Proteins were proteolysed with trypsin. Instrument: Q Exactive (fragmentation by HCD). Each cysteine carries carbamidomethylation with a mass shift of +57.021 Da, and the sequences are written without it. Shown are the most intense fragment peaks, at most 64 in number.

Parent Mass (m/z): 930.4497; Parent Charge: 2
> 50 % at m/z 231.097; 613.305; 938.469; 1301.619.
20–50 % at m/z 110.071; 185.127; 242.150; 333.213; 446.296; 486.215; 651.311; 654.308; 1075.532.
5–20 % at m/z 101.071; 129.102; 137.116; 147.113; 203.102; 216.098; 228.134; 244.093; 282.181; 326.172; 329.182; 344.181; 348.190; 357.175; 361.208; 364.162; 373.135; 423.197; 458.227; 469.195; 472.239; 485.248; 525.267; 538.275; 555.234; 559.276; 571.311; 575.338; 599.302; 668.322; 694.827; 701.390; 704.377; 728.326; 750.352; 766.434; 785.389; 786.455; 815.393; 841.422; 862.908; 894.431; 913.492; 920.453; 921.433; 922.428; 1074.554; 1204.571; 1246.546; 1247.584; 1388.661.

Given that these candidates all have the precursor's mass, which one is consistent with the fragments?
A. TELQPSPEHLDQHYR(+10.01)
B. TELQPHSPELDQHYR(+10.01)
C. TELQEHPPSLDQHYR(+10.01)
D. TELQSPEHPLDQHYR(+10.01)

The answer is D.

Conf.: 99%
Identified fragments: 101.071 imm(Q), 110.071 imm(H), 185.127 y1, 203.102 a2, 216.098 int QS, 231.097 b2, 242.150 int LQ, 244.093 int DQ, 326.172 b3-H2O, 329.182 int LQS, 344.181 b3, 348.190 y2, 357.175 int LDQ, 364.162 int PEH, 458.227 int ELQS, 472.239 b4, 485.248 y3, 538.275 y8^2, 559.276 b5, 613.305 y4, 651.311 y10^2, 694.827 y11^2, 728.326 y5, 750.352 y12-NH3^2, 815.393 y13^2, 841.422 y6, 894.431 a8, 920.453 y7-H2O, 921.433 precursor-H2O^2, 922.428 b8, 938.469 y7, 1075.532 y8, 1204.571 y9, 1247.584 b11, 1301.619 y10, 1388.661 y11